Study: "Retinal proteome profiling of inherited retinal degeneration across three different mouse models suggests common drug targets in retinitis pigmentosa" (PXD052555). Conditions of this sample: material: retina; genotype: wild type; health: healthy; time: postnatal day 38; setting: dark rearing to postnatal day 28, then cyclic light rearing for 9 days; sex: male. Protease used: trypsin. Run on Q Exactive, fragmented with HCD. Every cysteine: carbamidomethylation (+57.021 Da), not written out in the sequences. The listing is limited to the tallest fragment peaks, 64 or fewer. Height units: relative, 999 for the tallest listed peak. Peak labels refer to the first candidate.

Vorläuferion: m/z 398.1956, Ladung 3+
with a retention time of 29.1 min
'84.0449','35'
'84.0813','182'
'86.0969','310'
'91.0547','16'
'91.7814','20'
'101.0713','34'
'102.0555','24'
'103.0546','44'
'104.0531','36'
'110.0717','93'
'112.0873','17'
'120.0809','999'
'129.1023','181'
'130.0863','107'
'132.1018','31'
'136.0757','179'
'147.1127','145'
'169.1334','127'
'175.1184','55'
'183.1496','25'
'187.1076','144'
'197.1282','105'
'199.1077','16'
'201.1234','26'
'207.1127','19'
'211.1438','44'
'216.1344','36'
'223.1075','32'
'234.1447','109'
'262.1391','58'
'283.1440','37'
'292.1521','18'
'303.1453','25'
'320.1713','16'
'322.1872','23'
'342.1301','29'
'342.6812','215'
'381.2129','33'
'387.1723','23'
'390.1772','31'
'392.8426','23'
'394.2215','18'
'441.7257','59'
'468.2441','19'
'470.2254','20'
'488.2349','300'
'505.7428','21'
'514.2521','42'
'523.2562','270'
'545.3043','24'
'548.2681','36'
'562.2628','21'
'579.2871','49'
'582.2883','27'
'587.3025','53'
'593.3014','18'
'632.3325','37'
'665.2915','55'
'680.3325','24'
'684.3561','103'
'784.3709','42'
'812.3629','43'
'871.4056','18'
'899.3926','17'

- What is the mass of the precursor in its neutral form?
  1191.565 Da, found by subtracting 1.00728 from the m/z and multiplying the difference by 3.

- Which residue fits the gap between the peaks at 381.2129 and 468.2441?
  Measured gap 87.0312 versus residue mass 87.0320: a match to serine (S).

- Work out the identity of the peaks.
  y1 +K at 147.1127, y2 +S at 234.1447, y3 +F at 381.2129, y4 +S at 468.2441, y6 +GG at 582.2883, y9++ +RGS at 441.7257, y10++ +Y at 523.2562, b8 at 812.3629, y1-H2O at 129.1023, y1-NH3 at 130.0863, y2-H2O at 216.1344, y10-H2O++ at 514.2521, a2 at 283.1440, a8 at 784.3709, YR internal at 320.1713, immonium K-NH3 at 84.0813, immonium R-NH3 at 112.0873, immonium F at 120.0809, immonium Y at 136.0757

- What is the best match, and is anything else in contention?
  FYRGSGGSFSK
Match confidence: 99%
Runners-up: none

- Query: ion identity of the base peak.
  That's immonium F at m/z 120.0809, in other words the immonium ion of phenylalanine.